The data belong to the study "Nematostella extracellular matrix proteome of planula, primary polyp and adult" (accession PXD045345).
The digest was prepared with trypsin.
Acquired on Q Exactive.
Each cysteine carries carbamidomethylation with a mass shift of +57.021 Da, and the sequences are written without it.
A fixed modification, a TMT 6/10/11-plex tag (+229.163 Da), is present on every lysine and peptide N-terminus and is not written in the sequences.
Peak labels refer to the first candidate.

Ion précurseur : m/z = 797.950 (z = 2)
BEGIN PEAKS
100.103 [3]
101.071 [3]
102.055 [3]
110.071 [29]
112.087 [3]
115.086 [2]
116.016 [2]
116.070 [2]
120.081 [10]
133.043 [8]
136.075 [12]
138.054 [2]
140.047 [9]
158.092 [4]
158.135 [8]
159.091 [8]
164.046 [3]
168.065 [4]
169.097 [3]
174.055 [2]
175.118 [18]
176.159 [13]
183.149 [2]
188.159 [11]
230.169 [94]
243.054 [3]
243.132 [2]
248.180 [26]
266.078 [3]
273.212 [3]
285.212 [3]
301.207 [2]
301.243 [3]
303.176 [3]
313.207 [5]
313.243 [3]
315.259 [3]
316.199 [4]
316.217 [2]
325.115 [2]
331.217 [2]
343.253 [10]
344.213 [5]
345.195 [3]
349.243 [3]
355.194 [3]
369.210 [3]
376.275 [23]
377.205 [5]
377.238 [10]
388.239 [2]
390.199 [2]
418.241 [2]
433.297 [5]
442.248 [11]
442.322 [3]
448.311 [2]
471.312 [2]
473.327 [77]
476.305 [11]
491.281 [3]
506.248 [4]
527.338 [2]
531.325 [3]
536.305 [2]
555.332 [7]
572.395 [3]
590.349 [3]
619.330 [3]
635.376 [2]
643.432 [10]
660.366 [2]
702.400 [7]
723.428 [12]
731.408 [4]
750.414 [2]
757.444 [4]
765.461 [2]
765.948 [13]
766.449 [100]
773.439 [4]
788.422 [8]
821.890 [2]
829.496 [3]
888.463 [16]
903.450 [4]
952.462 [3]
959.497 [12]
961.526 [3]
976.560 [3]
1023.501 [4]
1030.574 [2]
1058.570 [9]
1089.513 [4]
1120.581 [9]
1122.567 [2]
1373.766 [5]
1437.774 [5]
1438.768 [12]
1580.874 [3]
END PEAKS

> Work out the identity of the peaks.
376.275: y1 +K, 473.327: y2 +P, 572.395: y3 +V, 643.432: y4 +A, 829.496: y6 +AD, 976.560: y7 +F, 377.205: b1 +M(ox), 506.248: b2 +E, 619.330: b3 +L, 952.462: b6 +FAD, 1023.501: b7 +A, 1122.567: b8 +V, 442.248: b2-CH4SO, 555.332: b3-CH4SO, 702.400: b4-CH4SO, 773.439: b5-CH4SO, 888.463: b6-CH4SO, 959.497: b7-CH4SO, 1058.570: b8-CH4SO, 765.948: precursor-CH4SO²⁺, 102.055: Imm-E, 120.081: Imm-F, 230.169: intact tag

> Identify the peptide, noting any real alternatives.
M(ox)ELFADAVPK
Certainty: confident, 99%
Not ruled out: none found

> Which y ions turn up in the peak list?
y1, y2, y3, y4, y6 and y7.

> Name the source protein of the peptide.
Peptidyl-prolyl cis-trans isomerase (NEMVEDRAFT_v1g165372, A7S1Q9), residues 25 to 34.

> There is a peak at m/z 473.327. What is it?
At m/z 473.327 the ion is y2, which denotes the last 2 residues (PK), charge 1+.